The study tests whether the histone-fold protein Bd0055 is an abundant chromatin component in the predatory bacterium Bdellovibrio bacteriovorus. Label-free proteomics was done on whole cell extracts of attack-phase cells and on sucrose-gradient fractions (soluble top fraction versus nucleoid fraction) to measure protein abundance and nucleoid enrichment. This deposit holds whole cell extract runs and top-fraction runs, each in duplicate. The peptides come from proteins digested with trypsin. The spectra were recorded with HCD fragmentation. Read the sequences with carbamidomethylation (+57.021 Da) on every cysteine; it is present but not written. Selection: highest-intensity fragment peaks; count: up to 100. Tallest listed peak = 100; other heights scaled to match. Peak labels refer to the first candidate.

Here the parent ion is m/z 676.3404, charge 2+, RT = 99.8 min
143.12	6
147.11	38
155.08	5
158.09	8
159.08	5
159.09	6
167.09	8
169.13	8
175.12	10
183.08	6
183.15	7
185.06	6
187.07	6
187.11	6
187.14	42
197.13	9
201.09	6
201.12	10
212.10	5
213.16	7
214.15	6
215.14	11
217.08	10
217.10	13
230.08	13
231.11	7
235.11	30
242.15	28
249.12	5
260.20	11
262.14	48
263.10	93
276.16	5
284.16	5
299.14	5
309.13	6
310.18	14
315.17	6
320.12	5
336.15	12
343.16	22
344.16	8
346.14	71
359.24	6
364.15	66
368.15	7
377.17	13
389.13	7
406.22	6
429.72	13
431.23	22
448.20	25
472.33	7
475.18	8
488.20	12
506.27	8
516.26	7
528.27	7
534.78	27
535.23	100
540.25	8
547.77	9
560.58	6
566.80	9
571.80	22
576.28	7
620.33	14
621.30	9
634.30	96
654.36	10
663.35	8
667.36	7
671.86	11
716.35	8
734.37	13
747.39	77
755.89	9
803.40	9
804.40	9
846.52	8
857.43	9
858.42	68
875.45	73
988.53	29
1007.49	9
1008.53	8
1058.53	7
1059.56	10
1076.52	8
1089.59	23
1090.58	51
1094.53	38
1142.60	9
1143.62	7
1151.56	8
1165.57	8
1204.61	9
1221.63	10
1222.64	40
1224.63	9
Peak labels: y1 +K 147.11, y2 +D 262.14, y3 +D 377.17, y4 +A 448.20, y5 +S 535.23, y6 +V 634.30, y7 +I 747.39, y8 +Q 875.45, y9 +I 988.53, y10 +T 1089.59, y11 +D 1204.61, b2 +FD 263.10, b3 +T 364.15, y8-18 857.43, y8-17 858.42, y8-17^2+ 429.72, b3-18 346.14, a2 235.11, a3 336.15, int. SA 159.08, int. AD 187.07, int. VS 187.11, int. TI-28 187.14, int. TI-18 197.13, int. IV 213.16, int. IQ-28 214.15, int. TI 215.14, int. DT 217.08, int. IQ 242.15, int. SADD 389.13
Interpretation: FDTIQIVSADDK
ID confidence: confident, 99%
Calculated monoisotopic mass: 1350.6667 Da | Precursor error: -0.3 ppm | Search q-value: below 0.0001 | Measured neutral mass: 1350.666 Da
Probable second peptide in the scan: KMDENFLLIAR, 2+, precursor 675.37. Ions: y1 175.12, y3 359.24, y4 472.33, y7 846.52, y9 1090.58, y10 1221.63